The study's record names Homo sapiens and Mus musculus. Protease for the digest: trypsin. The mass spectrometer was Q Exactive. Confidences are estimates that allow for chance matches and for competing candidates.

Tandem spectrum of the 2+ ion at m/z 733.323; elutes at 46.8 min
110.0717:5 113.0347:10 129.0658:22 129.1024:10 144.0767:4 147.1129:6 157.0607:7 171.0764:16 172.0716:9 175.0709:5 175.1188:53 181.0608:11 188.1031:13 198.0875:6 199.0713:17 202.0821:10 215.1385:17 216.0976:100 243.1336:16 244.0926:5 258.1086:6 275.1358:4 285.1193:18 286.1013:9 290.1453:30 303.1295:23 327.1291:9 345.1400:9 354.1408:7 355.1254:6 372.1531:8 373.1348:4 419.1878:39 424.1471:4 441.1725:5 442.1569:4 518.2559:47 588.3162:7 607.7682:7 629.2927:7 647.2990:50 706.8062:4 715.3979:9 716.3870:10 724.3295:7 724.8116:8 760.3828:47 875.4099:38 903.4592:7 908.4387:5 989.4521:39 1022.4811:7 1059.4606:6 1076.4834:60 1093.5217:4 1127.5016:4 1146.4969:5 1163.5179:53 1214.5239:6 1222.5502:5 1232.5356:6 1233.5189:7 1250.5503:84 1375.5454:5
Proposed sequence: TNSSSNDLEVEDR - almost certain, 99%
Modifications: none
Molecular formula: C56H92N18O28
Explained intensity: 78%
Bond coverage: 11 of 12
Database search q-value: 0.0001
Stretches of unproven order: T1-N2
Labelled peaks:
110.0717 5 none
113.0347 10 none
129.0658 22 none
129.1024 10 none
144.0767 4 none
147.1129 6 none
157.0607 7 SS-H2O internal
171.0764 16 none
172.0716 9 none
175.0709 5 SS internal
175.1188 53 y(1)
181.0608 11 none
188.1031 13 a(2)
198.0875 6 b(2)-H2O
199.0713 17 b(2)-NH3
202.0821 10 NS internal
215.1385 17 LE-CO internal
216.0976 100 b(2)
243.1336 16 LE internal
244.0926 5 none
258.1086 6 none
275.1358 4 a(3)
285.1193 18 b(3)-H2O
286.1013 9 b(3)-NH3
290.1453 30 y(2)
303.1295 23 b(3)
327.1291 9 none
345.1400 9 none
354.1408 7 none
355.1254 6 none
372.1531 8 b(4)-H2O
373.1348 4 b(4)-NH3
419.1878 39 y(3)
424.1471 4 none
441.1725 5 none
442.1569 4 none
518.2559 47 y(4)
588.3162 7 none
607.7682 7 none
629.2927 7 y(5)-H2O
647.2990 50 y(5)
706.8062 4 none
715.3979 9 none
716.3870 10 none
724.3295 7 none
724.8116 8 precursor-NH3(2+)
760.3828 47 y(6)
875.4099 38 y(7)
903.4592 7 none
908.4387 5 none
989.4521 39 y(8)
1022.4811 7 none
1059.4606 6 y(9)-NH3
1076.4834 60 y(9)
1093.5217 4 none
1127.5016 4 none
1146.4969 5 y(10)-NH3
1163.5179 53 y(10)
1214.5239 6 none
1222.5502 5 none
1232.5356 6 y(11)-H2O
1233.5189 7 y(11)-NH3
1250.5503 84 y(11)
1375.5454 5 none